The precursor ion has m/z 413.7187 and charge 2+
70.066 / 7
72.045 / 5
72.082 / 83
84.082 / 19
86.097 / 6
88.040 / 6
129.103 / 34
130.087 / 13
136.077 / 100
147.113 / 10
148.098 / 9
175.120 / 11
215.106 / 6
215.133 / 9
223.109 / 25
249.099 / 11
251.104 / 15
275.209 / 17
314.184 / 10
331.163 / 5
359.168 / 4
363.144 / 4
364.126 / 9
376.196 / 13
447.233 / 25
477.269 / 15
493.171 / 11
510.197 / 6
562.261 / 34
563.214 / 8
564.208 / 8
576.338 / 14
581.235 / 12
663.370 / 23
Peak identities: 147.11 is y1 +K; 275.21 is y2 +K; 477.27 is y4 +SD; 576.34 is y5 +V; 663.37 is y6 +S; 251.10 is b2 +YS; 129.10 is y1-H2O; 130.09 is y1-NH3; 223.11 is a2; 331.16 is internal SDK; 72.08 is imm(V); 84.08 is imm(K-NH3); 88.04 is imm(D); 136.08 is imm(Y)
ID: YSVSDKK
Probability: 99%
Modified residues: none
Chemical formula: C36H59N9O13
Calculated monoisotopic mass: 825.4232 Da
Precursor mass error: -0.5 ppm
Observed mass: 825.423 Da
Stretches of unproven order: S4-D5

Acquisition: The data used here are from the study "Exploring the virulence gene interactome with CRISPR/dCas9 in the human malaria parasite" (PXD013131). The sample material stems from Plasmodium falciparum 3D7. Conditions of this sample: strain: 3D7. Peptides were generated by digestion with trypsin. The instrument was Q Exactive HF-X, and the fragmentation method was HCD.